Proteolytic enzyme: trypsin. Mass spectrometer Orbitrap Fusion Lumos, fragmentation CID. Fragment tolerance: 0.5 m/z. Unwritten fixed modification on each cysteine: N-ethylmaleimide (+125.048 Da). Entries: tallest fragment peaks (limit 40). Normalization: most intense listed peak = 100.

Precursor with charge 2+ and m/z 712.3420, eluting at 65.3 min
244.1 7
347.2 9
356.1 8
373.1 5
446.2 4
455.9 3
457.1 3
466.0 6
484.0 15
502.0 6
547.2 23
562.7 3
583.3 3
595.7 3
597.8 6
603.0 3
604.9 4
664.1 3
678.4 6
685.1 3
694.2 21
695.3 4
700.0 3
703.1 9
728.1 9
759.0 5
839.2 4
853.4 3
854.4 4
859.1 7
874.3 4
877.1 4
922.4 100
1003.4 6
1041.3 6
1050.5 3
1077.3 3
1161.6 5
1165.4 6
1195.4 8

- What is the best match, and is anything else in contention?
  EEDQPFMTVSLK, almost certain, 99%

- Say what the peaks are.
  347.2	y3 +SLK
446.2	y4 +V
547.2	y5 +T
678.4	y6 +M
922.4	y8 +PF
1050.5	y9 +Q
1165.4	y10 +D
583.3	y10++
502.0	b4
877.1	b7 +PFM
1077.3	b9 +TV
356.1	b3-H2O
484.0	b4-H2O
728.1	b6-H2O
859.1	b7-H2O
703.1	parent-H2O++

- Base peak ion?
  m/z: 922.4 | Ion: y8 | Description: the last 8 residues (PFMTVSLK), charge 1+

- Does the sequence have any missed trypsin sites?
  No missed cleavages.